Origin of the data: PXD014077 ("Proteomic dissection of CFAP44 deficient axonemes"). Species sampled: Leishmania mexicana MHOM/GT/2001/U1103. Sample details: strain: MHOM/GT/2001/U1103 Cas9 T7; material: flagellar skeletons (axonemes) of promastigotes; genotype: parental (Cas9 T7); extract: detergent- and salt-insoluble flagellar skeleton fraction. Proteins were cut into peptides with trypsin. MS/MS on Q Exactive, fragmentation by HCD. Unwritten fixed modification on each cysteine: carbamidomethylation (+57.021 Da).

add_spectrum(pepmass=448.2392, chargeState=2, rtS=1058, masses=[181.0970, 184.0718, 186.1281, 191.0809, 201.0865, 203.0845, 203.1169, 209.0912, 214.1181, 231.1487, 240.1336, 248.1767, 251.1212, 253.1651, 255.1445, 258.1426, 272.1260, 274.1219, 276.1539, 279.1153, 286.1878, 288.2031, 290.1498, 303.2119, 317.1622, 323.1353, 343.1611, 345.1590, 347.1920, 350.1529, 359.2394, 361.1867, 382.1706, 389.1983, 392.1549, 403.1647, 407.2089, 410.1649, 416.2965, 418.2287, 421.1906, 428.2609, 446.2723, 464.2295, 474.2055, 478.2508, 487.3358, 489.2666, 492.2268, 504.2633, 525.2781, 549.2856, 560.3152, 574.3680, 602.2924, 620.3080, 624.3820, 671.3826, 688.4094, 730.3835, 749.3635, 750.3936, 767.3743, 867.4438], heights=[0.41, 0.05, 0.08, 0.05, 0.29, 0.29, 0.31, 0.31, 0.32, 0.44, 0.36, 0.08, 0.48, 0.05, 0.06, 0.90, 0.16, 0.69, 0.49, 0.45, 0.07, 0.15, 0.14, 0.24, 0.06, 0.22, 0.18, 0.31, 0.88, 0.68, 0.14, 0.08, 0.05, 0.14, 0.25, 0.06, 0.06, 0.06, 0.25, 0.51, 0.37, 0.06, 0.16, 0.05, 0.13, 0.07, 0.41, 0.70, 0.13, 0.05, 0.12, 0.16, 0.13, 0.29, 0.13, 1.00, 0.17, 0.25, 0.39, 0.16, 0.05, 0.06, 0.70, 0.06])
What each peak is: 276.15 [y2], 347.19 [y3], 418.23 [y4], 489.27 [y5], 620.31 [y6], 767.37 [y7], 407.21 [b3], 478.25 [b4], 549.29 [b5], 749.36 [b7], 258.14 [y2-H2O], 602.29 [y6-H2O], 389.20 [b3-H2O], 248.18 [a2], 214.12 [int AAA], 272.13 [int AAE], 274.12 [int MAA], 343.16 [int AAAE], 345.16 [int MAAA], 350.15 [int FMA], 421.19 [int FMAA]
Match: KFMAAAEK (0.99)
Modified residues: none
Elemental formula: C40H66N10O11S
Calculated mass: 894.4633 Da
Precursor error: +0.6 ppm
Bond coverage: 7 of 7
From protein: Uncharacterized protein (LMXM_22_0730, E9AVQ7)
Position in protein: 232-239
Taxon: Leishmania mexicana
Measured neutral mass: 894.464 Da
Residues the ladder does not order: none